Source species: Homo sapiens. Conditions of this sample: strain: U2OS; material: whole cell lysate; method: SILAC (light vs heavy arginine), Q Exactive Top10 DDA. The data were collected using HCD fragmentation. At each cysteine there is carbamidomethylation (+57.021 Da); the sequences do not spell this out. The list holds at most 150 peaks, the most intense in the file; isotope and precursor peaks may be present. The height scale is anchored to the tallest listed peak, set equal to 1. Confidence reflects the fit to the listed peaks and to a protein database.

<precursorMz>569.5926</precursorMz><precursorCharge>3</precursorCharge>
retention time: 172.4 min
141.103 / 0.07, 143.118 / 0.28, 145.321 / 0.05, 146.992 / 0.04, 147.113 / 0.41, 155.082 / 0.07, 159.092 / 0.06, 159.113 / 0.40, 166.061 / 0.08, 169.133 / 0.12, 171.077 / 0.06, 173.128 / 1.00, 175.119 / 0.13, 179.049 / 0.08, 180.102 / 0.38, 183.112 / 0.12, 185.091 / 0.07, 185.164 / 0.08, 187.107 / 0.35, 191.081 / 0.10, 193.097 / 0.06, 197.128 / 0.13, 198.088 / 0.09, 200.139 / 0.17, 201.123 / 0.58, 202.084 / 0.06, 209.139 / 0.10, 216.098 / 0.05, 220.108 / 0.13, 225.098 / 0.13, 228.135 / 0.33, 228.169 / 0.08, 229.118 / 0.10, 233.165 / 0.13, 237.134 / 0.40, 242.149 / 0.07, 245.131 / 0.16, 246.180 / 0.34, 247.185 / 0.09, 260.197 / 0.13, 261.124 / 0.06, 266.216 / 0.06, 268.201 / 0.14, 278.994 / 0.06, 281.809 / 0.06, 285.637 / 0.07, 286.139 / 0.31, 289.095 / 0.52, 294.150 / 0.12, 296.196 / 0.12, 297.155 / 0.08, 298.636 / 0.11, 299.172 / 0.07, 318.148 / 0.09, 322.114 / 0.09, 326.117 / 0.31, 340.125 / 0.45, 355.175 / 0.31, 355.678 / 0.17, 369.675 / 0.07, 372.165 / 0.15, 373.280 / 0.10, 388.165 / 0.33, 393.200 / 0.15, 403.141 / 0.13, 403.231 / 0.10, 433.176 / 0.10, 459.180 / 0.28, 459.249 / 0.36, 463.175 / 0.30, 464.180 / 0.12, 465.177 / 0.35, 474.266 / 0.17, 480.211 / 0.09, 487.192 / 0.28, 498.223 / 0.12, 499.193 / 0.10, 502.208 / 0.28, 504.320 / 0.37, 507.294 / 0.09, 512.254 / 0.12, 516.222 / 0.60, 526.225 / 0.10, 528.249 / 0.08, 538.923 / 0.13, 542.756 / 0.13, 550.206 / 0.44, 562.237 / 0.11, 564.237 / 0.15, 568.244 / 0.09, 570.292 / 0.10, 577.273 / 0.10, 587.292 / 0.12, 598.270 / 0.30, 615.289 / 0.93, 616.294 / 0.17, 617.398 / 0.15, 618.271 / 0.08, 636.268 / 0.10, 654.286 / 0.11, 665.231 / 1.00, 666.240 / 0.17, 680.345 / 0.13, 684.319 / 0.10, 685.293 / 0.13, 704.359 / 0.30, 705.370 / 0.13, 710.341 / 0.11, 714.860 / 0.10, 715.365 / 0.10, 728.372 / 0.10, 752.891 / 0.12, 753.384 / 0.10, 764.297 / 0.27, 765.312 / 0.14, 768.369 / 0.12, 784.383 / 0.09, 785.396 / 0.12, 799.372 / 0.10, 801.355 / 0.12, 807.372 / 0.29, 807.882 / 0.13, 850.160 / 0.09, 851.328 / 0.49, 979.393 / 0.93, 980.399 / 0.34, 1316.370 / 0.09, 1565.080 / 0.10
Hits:
  LNCQVIGASVDSHFC	0.99
Explained intensity: 38%
Precursor neutral mass: 1705.756 Da
Residues whose order the peaks leave open: L1-N2
Fragment matches: y1 179.049; int(GAS-H2O) 198.088; a2 200.139; int(GAS) 216.098; b2 228.135; int(IGA) 242.149; int(DSH-H2O) 322.114; y2 326.117; int(DSH) 340.125; int(SHF) 372.165; b3 388.165; int(NCQ) 403.141; y3 463.175; y3+i 464.180; int(DSHF) 487.192; b4-NH3 499.193; int(NCQV) 502.208; b4 516.222; y4 550.206; a5 587.292; b5-NH3 598.270; b5 615.289; b5+i 616.294; y5 665.231; y5+i 666.240; b6 728.372; y6 764.297; b7-NH3 768.369; b7 785.396; y7 851.328; y9 979.393; y9+i 980.399